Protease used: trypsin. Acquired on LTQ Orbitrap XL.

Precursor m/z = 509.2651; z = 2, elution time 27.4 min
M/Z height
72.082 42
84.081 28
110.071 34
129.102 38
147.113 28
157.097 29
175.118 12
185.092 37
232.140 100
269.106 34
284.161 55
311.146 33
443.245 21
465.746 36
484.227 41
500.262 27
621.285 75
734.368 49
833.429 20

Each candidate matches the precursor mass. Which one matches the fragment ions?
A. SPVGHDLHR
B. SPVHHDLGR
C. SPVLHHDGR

C = SPVLHHDGR.

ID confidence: 0.99
Peak labels: y1 175.118; y2 232.140; y4 484.227; y5 621.285; y5²⁺ 311.146; y6 734.368; y7 833.429; y8²⁺ 465.746; b2 185.092; b3 284.161; a2 157.097; parent-H2O²⁺ 500.262; imm(V) 72.082; imm(H) 110.071